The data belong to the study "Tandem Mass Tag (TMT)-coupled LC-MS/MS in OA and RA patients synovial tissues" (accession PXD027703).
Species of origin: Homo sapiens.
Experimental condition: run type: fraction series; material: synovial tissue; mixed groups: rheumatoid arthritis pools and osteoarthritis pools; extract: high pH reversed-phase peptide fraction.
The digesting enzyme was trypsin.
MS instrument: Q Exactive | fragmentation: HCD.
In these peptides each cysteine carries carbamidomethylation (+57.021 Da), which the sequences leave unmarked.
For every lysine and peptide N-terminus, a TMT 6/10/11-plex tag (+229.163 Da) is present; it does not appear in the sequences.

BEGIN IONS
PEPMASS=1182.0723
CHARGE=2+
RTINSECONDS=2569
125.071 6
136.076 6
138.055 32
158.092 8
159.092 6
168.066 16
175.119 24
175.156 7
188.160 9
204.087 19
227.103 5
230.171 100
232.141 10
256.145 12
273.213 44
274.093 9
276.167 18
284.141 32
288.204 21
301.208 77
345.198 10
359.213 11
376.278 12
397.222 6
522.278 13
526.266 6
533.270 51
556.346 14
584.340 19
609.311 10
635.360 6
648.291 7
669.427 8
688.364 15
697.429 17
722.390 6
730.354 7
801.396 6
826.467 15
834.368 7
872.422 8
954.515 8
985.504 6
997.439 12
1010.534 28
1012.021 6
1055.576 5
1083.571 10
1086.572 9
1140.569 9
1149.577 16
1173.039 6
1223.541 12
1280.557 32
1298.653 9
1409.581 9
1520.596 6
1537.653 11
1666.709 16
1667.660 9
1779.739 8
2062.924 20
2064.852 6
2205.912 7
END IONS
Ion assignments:
ion	m/z
y1 +R	175.119
y2 +T	276.167
y4 +QE	533.270
y5 +D	648.291
y6 +W	834.368
y7 +Y	997.439
y9 +PE	1223.541
y10 +G	1280.557
y11 +E	1409.581
y12 +Q	1537.653
y13 +E	1666.709
y16 +PWI	2062.924
b1 +A	301.208
b3 +PW	584.340
b4 +I	697.429
b5 +E	826.467
b6 +Q	954.515
b7 +E	1083.571
y1-NH3	158.092
a1	273.213
a3	556.346
a4	669.427
a7	1055.576
p-H2O²⁺	1173.039
internal-PE	227.103
internal-PW-CO	256.145
internal-PW	284.141
internal-PWI	397.222
internal-PWIE	526.266
imm. Y	136.076
imm. W	159.092
whole tag	230.171
Assignment: APWIEQEGPEYWDQETR
Match probability: 90%
Lower-ranked matches: -
Mods: only the fixed ones
Chemical formula: C104[13C]4H152N25[15N]O34
Monoisotopic mass: 2362.1069 Da
Mass error: +9.8 ppm
Bond coverage: 13 of 16
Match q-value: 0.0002
Source protein: HLA class I histocompatibility antigen, A alpha chain (HLA-A, P04439)
Location: 73-89
Measured neutral mass: 2362.130 Da